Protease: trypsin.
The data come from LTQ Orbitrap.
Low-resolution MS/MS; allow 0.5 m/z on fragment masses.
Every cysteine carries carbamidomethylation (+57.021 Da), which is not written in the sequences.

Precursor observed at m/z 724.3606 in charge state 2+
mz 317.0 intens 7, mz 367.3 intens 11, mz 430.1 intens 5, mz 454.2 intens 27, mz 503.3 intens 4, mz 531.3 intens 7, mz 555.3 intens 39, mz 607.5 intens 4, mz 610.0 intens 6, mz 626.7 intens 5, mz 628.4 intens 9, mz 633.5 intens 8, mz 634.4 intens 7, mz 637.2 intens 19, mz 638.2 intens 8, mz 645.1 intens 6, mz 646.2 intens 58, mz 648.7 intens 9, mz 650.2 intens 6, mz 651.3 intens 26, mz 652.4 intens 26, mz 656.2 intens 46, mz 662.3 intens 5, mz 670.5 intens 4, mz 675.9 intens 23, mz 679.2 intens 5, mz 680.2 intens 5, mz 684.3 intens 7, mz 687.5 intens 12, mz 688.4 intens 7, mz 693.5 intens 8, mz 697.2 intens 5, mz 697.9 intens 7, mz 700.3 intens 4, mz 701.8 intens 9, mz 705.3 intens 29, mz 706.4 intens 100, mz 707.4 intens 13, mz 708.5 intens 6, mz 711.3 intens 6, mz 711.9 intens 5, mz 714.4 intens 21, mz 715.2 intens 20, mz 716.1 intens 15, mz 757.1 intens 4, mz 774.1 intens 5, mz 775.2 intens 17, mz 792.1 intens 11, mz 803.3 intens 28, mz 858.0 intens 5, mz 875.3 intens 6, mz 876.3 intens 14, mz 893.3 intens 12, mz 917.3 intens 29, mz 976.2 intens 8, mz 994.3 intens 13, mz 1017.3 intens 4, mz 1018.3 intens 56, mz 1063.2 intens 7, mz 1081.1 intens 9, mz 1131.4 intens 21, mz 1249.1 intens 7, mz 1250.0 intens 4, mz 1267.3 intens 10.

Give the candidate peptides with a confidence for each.
GVCITNFTTSWR[Label:13C(6)]
Certainty: very high
Could also be: -

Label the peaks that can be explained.
b3 317.0
b4 430.1
y3 454.2
b5 531.3
y4 555.3
b6 645.1
y10(2+) 646.2
y5 656.2
precursor-18(2+) 715.2
b7-18 774.1
b7-17 775.2
b7 792.1
y6 803.3
b8-18 875.3
b8-17 876.3
b8 893.3
y7 917.3
b9-18 976.2
b9 994.3
y8 1018.3
b10-18 1063.2
y9 1131.4
b11 1267.3